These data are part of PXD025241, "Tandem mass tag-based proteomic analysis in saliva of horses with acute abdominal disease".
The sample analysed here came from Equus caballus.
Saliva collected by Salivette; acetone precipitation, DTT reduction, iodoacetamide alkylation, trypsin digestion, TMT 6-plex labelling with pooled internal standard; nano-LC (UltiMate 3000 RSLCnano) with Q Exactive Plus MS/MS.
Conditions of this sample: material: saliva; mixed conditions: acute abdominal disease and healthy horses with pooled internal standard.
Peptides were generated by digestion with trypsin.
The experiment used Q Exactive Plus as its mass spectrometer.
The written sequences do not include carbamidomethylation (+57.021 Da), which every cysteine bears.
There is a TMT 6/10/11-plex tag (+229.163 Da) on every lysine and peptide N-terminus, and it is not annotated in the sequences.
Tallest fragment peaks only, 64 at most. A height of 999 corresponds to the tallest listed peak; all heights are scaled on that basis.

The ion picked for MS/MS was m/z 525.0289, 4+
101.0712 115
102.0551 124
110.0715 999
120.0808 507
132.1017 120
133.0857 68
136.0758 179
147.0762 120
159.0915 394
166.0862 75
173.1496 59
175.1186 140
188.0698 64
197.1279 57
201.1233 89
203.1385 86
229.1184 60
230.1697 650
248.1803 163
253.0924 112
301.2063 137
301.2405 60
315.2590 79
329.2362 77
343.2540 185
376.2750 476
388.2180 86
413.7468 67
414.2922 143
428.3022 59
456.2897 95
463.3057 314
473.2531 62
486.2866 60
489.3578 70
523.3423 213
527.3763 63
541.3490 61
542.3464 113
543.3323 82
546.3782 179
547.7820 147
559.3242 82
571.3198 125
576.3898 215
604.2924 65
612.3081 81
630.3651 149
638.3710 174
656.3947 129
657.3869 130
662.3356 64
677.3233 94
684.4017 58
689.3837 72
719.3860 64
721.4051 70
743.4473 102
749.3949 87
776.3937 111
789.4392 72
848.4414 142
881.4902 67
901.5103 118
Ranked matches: {"AIQNWHDEVHDFK": "near certain, 99%"}
Formula: C90[13C]8H143N23[15N]2O26
Mass error: +0.9 ppm
Intensity explained: 48%
Precursor neutral mass: 2096.086 Da
Specificity: one end was not made by the enzyme
Ions assigned:
101.0712 115 immonium Q
102.0551 124 immonium E
110.0715 999 immonium H
120.0808 507 immonium F
132.1017 120 ?
133.0857 68 ?
136.0758 179 ?
147.0762 120 ?
159.0915 394 immonium W
166.0862 75 ?
173.1496 59 ?
175.1186 140 ?
188.0698 64 ?
197.1279 57 ?
201.1233 89 ?
203.1385 86 ?
229.1184 60 ?
230.1697 650 intact tag
248.1803 163 ?
253.0924 112 ?
301.2063 137 b1
301.2405 60 ?
315.2590 79 ?
329.2362 77 ?
343.2540 185 ?
376.2750 476 y1
388.2180 86 y4 2+
413.7468 67 ?
414.2922 143 b2
428.3022 59 ?
456.2897 95 ?
463.3057 314 ?
473.2531 62 ?
486.2866 60 ?
489.3578 70 ?
523.3423 213 y2
527.3763 63 ?
541.3490 61 ?
542.3464 113 b3
543.3323 82 ?
546.3782 179 ?
547.7820 147 b7 2+
559.3242 82 ?
571.3198 125 ?
576.3898 215 ?
604.2924 65 ?
612.3081 81 b8 2+
630.3651 149 ?
638.3710 174 y3
656.3947 129 b4
657.3869 130 ?
662.3356 64 ?
677.3233 94 ?
684.4017 58 ?
689.3837 72 ?
719.3860 64 ?
721.4051 70 ?
743.4473 102 ?
749.3949 87 ?
776.3937 111 ?
789.4392 72 ?
848.4414 142 ?
881.4902 67 ?
901.5103 118 ?